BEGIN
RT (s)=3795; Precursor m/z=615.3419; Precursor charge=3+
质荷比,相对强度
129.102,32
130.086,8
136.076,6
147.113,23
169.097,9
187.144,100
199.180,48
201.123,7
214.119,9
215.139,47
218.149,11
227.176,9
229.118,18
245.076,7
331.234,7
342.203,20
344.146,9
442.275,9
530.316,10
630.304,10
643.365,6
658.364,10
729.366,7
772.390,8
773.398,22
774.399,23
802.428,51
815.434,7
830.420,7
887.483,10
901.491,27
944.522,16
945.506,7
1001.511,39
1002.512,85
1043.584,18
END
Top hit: TLVN(+0.98)GKDTIVGADVEIAK, 85%
Modifications: deamidation on N4 | Chemical formula: C80H138N20O29 | Monoisotopic mass: 1842.9939 Da | Intensity explained: 51% | Backbone bonds with an ion: 8 of 17 | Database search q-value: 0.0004 | Measured neutral mass: 1843.004 Da | Stretches of unproven order: T1-L2, V3-D7, G11-E15
Fragment annotation:
- 129.102: y1-H2O
- 130.086: y1-NH3
- 147.113: y1
- 187.144: a2
- 201.123: y2-NH3
- 215.139: b2
- 218.149: y2
- 229.118: int VE
- 331.234: y3
- 342.203: int VEI
- 344.146: int DVE
- 729.366: b7
- 802.428: y8
- 815.434: y16^2+
- 830.420: b8
- 901.491: y9

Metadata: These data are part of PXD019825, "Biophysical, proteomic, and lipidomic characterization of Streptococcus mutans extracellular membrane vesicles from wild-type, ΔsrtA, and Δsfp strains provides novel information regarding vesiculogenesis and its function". The analysed material came from Streptococcus mutans serotype C. Protein digestion was performed with trypsin. Tandem mass spectra were obtained on Q Exactive HF.